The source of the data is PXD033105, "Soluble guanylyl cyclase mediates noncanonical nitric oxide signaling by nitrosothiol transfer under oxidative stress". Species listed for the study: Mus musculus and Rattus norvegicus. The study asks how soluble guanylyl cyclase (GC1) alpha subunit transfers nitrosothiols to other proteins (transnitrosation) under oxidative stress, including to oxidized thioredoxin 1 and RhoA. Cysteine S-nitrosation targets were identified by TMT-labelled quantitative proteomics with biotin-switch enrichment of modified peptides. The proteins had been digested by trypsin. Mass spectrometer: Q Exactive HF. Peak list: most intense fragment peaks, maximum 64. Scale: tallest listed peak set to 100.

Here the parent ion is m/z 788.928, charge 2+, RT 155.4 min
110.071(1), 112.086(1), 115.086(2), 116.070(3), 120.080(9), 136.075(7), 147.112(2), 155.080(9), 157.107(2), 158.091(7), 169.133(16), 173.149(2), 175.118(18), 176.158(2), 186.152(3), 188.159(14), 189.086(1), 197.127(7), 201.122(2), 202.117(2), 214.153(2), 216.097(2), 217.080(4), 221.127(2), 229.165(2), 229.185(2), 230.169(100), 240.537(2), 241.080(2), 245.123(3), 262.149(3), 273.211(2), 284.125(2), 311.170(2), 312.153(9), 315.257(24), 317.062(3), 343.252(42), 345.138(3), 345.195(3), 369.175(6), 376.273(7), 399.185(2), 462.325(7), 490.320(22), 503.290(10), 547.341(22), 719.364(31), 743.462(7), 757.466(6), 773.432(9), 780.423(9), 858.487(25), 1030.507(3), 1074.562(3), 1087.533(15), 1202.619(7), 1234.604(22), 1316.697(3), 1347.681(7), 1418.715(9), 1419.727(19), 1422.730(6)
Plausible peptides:
  (+229.16)-LFGPVDSEQLSR [almost certain]
Modifications: a TMT 6/10/11-plex tag on the N-terminus | Molecular formula: C67[13C]4H114N17[15N]O22 | Share of listed intensity explained: 76% | Bonds covered: 9 of 11 | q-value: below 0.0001 | From protein: Cyclin-dependent kinase inhibitor 1A (Cdkn1a, A0ABK0LKC2) | Residues: 97-108 | Precursor neutral mass: 1575.841 Da | Residues the ladder does not order: P4-V5, S7-E8
Fragment annotation:
* 112.09 = immonium R-NH3
* 120.08 = immonium F
* 155.08 = int GP
* 157.11 = y1-H2O
* 158.09 = y1-NH3
* 169.13 = int PV-CO
* 175.12 = y1
* 189.09 = int SE-CO
* 197.13 = int PV
* 201.12 = int LS
* 217.08 = int SE
* 230.17 = tag ion
* 245.12 = y2-NH3
* 262.15 = y2
* 312.15 = int PVD
* 315.26 = a1
* 343.25 = b1
* 345.14 = int SEQ
* 369.18 = int GPVD
* 399.19 = int PVDS
* 462.33 = a2
* 490.32 = b2
* 503.29 = y4
* 547.34 = b3
* 719.36 = y6
* 743.46 = b5
* 858.49 = b6
* 1030.51 = y9
* 1074.56 = b8
* 1087.53 = y10
* 1202.62 = b9
* 1234.60 = y11